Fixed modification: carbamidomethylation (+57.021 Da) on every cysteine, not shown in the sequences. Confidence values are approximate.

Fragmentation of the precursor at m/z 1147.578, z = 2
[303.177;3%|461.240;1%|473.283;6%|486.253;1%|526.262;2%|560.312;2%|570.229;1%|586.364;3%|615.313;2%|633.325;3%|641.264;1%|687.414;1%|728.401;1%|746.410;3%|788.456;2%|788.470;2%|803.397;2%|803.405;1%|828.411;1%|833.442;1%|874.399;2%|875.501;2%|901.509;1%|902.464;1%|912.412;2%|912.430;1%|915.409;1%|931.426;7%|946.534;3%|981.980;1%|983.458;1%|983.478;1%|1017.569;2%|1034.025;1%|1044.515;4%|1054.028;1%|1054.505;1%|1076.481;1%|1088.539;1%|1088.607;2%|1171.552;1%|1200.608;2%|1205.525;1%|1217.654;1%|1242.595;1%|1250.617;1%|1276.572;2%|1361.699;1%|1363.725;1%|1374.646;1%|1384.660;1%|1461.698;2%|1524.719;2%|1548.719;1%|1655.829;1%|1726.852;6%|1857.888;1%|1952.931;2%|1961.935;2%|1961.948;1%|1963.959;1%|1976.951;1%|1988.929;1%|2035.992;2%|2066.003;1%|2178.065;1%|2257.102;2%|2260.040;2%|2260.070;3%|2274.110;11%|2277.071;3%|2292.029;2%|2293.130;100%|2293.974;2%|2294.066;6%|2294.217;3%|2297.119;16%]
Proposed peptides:
* IDIGSFLSSSSGVLGGYQYTSR, probability 0.90
PTMs: none
Monoisotopic mass: 2293.1226 Da
Intensity explained: 15%
Protein match: DUF4270 family protein (D1632_15710, A0A3M7L9W1)
Position in protein: 471-492
Measured neutral mass: 2293.141 Da
Peak labels: b5 = 486.253, y4 = 526.262, b6-H2O = 615.313, b6 = 633.325, b7-H2O = 728.401, b7 = 746.410, b8 = 833.442, y7 = 874.399, b9-H2O = 902.464, y8 = 931.426, y9 = 1044.515, y11 = 1200.608, b13 = 1250.617, b14 = 1363.725, y13 = 1374.646, y14 = 1461.698, y15 = 1548.719, y19 = 1952.931, y20 = 2066.003

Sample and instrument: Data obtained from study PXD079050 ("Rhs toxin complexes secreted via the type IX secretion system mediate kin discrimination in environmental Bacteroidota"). Species of origin: Chryseobacterium nematophagum. The sample: material: culture supernatant (secreted proteins); time: overnight culture; extract: TCA precipitation. Protease for the digest: trypsin. Measured on timsTOF HT.